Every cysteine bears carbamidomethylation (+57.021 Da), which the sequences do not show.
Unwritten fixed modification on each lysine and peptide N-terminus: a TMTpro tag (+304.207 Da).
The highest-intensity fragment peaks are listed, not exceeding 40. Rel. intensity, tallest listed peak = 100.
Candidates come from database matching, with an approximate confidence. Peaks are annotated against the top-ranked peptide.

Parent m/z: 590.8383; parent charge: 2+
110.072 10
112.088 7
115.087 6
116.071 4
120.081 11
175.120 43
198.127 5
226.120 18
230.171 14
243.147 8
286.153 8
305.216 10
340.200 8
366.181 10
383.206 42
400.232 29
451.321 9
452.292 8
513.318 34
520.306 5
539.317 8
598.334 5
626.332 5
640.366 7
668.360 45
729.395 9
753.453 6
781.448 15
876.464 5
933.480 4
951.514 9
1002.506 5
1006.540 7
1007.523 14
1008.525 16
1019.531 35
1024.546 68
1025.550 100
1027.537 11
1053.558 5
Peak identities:
175.12: y1 +R
400.23: y3 +PQ
513.32: y4 +I
729.40: y6 +SE
539.32: b2 +FS
668.36: b3 +E
781.45: b4 +I
286.15: y2-NH3
383.21: y3-NH3
640.37: a3
753.45: a4
112.09: imm. R-NH3
120.08: imm. F
305.22: cleaved tag
Shortlist:
- FSEIPQR: very high, 99%
Modified residues: only the fixed ones | Theoretical neutral mass: 1179.6573 Da | Bonds covered: 5 of 6 | Residues the ladder does not order: P5-Q6

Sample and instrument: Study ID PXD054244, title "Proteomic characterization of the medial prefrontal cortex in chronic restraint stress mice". The origin of the sample is Mus musculus. Conditions of this sample: material: medial prefrontal cortex. Proteins were cut into peptides with trypsin. Acquired on Orbitrap Fusion Lumos.